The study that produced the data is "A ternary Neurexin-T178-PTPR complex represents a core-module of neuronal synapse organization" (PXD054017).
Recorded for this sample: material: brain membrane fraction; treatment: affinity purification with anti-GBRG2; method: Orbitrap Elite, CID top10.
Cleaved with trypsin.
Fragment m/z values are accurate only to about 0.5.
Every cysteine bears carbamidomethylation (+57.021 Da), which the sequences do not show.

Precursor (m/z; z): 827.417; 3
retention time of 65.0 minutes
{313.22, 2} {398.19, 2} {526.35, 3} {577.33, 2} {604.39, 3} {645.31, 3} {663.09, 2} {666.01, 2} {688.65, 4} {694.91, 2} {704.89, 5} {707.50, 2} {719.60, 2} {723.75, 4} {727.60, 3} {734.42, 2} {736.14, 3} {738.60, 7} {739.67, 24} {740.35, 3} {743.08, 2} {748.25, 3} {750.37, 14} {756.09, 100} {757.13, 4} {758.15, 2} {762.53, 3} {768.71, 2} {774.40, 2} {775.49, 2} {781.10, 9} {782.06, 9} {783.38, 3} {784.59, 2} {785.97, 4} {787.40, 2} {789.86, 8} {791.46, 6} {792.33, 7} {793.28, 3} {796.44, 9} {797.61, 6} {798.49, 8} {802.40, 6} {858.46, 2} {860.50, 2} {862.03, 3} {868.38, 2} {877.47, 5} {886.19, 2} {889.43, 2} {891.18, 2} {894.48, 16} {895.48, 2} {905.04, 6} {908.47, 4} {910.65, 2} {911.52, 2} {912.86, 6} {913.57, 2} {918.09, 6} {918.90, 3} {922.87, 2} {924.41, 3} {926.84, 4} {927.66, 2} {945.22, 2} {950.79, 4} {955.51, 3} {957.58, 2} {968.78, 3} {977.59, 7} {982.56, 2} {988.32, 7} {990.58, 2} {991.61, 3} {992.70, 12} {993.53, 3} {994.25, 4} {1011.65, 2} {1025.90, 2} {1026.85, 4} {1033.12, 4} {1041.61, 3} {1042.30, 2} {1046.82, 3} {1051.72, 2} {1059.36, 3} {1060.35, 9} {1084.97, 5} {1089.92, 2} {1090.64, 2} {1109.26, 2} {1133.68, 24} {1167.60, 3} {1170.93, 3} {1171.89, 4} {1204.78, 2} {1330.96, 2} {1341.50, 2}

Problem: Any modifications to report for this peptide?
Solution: No modifications to list.

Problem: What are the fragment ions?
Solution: y5 at 645.31; y10 at 1167.60; y20^2+ at 1133.68; y20^3+ at 756.09; b8 at 858.46; y20-18^3+ or y20-17^3+ at 750.37

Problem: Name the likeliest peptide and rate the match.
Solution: LTPSQEAMVDKLAENAHNVWAR [99%]

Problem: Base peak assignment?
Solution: The ion y20^3+ gives the peak at m/z 756.09; it corresponds to the last 20 residues (PSQEAMVDKLAENAHNVWAR), charge 3+.